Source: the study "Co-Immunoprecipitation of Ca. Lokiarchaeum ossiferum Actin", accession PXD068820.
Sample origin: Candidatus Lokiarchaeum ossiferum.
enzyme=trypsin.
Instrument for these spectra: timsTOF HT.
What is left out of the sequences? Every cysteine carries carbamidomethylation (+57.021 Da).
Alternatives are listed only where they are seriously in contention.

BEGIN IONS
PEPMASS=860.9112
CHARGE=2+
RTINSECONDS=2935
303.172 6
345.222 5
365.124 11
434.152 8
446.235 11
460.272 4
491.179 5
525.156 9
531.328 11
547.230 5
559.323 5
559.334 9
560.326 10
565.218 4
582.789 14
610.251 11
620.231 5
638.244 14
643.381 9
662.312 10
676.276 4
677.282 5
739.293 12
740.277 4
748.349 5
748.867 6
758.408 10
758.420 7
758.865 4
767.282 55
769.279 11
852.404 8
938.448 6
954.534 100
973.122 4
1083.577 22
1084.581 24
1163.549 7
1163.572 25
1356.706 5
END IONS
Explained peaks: y(3) at 345.222, b(3) at 365.124, int. CCL at 434.152, b(4) at 525.156, b(5)-H2O at 620.231, b(5) at 638.244, y(6) at 643.381, a(6) at 739.293, y(7) at 758.420, y(13)^2+ at 758.865, b(6) at 767.282, precursor-NH3^2+ at 852.404, y(9) at 954.534, y(10) at 1083.577, y(10) iso1 at 1084.581, y(12) at 1356.706
Candidate sequences:
1. FGCCLEPVDALNVAR (99%)
Formula: C73H117N21O23S2 | Theoretical neutral mass: 1719.8073 Da | Mass error: +0.3 ppm | Matched intensity: 61% | Cleavages seen: 8 of 14 | Taxon: Candidatus Lokiarchaeum | Order taken from the database: F1-G2, P7-V8, A10-N12, V13-R15